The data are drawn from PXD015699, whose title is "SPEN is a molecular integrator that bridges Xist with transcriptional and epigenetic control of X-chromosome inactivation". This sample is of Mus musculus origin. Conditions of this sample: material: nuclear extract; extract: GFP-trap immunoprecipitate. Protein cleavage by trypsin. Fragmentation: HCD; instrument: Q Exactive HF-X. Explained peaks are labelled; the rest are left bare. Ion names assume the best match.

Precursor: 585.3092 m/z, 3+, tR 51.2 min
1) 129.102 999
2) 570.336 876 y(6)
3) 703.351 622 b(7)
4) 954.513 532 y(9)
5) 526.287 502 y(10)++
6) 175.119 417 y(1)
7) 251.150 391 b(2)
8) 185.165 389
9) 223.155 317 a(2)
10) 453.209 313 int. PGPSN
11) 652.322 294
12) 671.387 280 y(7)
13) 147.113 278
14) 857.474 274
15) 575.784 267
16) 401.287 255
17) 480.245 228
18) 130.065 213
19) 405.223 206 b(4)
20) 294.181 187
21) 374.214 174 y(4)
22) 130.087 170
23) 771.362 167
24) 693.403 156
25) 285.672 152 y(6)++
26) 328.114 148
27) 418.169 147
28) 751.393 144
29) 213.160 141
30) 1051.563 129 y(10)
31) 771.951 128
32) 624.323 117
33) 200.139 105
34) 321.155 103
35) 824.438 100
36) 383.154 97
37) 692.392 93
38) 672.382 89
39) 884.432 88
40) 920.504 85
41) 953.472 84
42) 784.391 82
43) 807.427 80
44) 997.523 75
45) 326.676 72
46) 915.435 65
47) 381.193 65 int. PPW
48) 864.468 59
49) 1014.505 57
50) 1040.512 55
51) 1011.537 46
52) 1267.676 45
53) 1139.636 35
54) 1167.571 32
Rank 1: HLPGPSNPPWTPVGAAR
Confidence: high
PTMs: none | Calculated monoisotopic mass: 1752.9060 Da | Error: -0.1 ppm | Matched intensity: 44% | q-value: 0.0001 | Organism: Mus musculus | Neutral mass: 1752.906 Da | Order not shown by the fragments: H1-L2, P3-G4, P5-N7, P9-W10, P12-V13, G14-A16